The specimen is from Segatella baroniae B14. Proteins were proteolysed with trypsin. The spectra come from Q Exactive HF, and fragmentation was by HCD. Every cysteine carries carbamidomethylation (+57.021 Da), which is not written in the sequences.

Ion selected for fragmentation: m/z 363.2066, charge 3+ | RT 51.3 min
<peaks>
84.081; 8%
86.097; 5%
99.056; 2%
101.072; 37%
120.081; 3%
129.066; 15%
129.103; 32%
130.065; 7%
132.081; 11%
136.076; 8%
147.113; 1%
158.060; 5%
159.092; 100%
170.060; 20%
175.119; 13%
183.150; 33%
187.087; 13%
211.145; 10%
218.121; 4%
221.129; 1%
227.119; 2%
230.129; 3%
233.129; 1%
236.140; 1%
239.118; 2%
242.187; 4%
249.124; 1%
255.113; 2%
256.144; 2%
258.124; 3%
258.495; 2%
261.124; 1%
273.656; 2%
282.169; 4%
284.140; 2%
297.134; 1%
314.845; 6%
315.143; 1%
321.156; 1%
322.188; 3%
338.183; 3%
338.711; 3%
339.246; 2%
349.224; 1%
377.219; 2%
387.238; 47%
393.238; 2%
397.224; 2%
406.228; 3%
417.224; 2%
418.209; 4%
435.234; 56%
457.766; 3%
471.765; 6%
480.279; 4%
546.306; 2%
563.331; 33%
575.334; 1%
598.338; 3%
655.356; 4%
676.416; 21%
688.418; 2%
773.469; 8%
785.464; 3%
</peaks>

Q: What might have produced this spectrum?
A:
* GAWPLKPYR	near certain

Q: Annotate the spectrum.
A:
m/z 175.119: y1
m/z 338.183: y2
m/z 435.234: y3
m/z 218.121: y3 2+
m/z 563.331: y4
m/z 282.169: y4 2+
m/z 676.416: y5
m/z 338.711: y5 2+
m/z 773.469: y6
m/z 387.238: y6 2+
m/z 258.495: y6 3+
m/z 480.279: y7 2+
m/z 129.066: b2
m/z 315.143: b3
m/z 321.156: y2-NH3
m/z 417.224: y3-H2O
m/z 418.209: y3-NH3
m/z 546.306: y4-NH3
m/z 273.656: y4-NH3 2+
m/z 471.765: y7-NH3 2+
m/z 297.134: b3-H2O
m/z 101.072: a2
m/z 183.150: int PL-CO
m/z 211.145: int PL
m/z 230.129: int AW-CO
m/z 233.129: int PY-CO
m/z 242.187: int LK
m/z 256.144: int WP-CO
m/z 258.124: int AW
m/z 261.124: int PY
m/z 284.140: int WP
m/z 397.224: int WPL
m/z 84.081: Imm-K-NH3
m/z 86.097: Imm-L/I
m/z 136.076: Imm-Y
m/z 159.092: Imm-W